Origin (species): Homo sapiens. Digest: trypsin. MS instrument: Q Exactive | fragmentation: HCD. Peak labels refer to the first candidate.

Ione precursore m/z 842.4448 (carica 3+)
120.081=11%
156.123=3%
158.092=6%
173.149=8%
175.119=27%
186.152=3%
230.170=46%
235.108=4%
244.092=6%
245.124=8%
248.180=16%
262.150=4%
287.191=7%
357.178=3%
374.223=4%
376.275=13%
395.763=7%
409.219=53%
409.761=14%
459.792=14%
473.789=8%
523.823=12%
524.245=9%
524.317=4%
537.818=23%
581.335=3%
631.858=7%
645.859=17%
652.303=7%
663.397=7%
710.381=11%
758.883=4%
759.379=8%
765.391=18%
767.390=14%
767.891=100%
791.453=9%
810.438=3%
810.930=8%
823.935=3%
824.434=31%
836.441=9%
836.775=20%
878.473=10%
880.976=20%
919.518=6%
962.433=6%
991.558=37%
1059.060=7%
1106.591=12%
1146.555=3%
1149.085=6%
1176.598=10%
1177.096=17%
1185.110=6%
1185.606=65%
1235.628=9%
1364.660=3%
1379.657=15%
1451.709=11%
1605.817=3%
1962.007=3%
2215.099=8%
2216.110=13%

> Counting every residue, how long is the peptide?
Its length is 18 residues.

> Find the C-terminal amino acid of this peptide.
R, arginine.

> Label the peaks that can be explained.
m/z 175.119: y1
m/z 262.150: y2
m/z 409.219: y3
m/z 524.245: y4
m/z 652.303: y5
m/z 765.391: y6
m/z 878.473: y7
m/z 991.558: y8
m/z 1106.591: y9
m/z 1235.628: y10
m/z 1364.660: y11
m/z 1451.709: y12
m/z 287.191: b1
m/z 374.223: b2
m/z 409.761: b4 2+
m/z 473.789: b5 2+
m/z 537.818: b6 2+
m/z 581.335: b7 2+
m/z 645.859: b8 2+
m/z 710.381: b9 2+
m/z 767.891: b10 2+
m/z 824.434: b11 2+
m/z 880.976: b12 2+
m/z 1059.060: b15 2+
m/z 158.092: y1-NH3
m/z 245.124: y2-NH3
m/z 758.883: b10-H2O 2+
m/z 759.379: b10-NH3 2+
m/z 836.441: prec-H2O 3+
m/z 836.775: prec-NH3 3+
m/z 235.108: int(FS)
m/z 244.092: int(QD)
m/z 357.178: int(LQD)
m/z 120.081: imm F
m/z 230.170: intact tag

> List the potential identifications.
1. (tmt)-GSSK(tmt)QQSEEDLLLQDFSR, probability 0.99

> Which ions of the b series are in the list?
b1, b2, b4, b5, b6, b7, b8, b9, b10, b11, b12 and b15.

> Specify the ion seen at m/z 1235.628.
m/z 1235.628: y10, the last 10 residues (EDLLLQDFSR), charge 1+.

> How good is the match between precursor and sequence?
m/z calculated: 842.4464. Resulting error: -1.9 ppm.